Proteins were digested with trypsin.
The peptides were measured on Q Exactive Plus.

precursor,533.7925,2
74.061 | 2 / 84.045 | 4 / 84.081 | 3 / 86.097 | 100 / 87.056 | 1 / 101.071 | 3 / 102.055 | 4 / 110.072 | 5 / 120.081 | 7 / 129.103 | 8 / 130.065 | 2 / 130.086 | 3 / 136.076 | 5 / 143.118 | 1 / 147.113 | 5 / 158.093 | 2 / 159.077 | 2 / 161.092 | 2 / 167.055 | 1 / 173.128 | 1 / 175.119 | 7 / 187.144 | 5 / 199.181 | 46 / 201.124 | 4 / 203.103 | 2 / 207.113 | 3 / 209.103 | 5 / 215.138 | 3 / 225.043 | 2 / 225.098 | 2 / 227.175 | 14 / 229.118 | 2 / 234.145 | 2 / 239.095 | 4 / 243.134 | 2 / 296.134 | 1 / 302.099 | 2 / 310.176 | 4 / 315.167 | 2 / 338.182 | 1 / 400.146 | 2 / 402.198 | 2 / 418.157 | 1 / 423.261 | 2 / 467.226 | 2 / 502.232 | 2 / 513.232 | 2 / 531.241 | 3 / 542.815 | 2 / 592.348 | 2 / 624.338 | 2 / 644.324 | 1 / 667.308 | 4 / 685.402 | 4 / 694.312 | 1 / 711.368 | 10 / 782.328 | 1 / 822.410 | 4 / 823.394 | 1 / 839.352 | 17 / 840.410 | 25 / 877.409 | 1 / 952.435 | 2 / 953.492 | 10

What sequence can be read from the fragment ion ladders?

The precursor at m/z 533.7925, charge 2+, has a neutral mass of 1065.570 Da.

y series, reading in from the C-terminus, initial value water plus a proton (19.018):
y1 147.113: +128.095 = K
y2 310.176: +163.063 = Y
y3 423.261: +113.085 = L/I
y5 624.338: +201.077 = perhaps N + S (order unknown)
y6 711.368: +87.030 = S
y7 840.410: +129.042 = E
y8 953.492: +113.082 = L/I
Last y ion to whole peptide (MH+): 113.09 = L/I

The b-ion series, read from the N-terminus, with a start of 1.007 (one proton):
b2 227.175: +226.168 = a mass that would fit L/I + L/I
b(n) 644.324: +417.149 = a stretch that the mass alone does not identify
MH+ - H2O - last b ion: 404.24 = a stretch that the mass alone does not identify

What the steps support is LLES(201.077 Da)LYK; they leave the rest open. Leu and Ile weigh the same, so both are written L.

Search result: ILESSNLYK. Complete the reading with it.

- SN: calculated 201.075, observed 201.077
The whole peptide comes to 1065.571 Da, against 1065.570 measured.

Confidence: firm, 99%
Matched peaks: 86.097 (imm L/I); 199.181 (a2); 840.410 (y7); 227.175 (b2); 953.492 (y8); 711.368 (y6); 129.103 (y1-H2O); 147.113 (y1); 136.076 (imm Y); 102.055 (imm E); 310.176 (y2); 84.045 (imm E-H2O); 215.138 (int LE-CO); 84.081 (imm K-NH3); 130.086 (y1-NH3); 243.134 (int LE); 402.198 (int SSNL); 624.338 (y5); 315.167 (int SNL); 423.261 (y3); 87.056 (imm N); 418.157 (int ESSN); 644.324 (b6)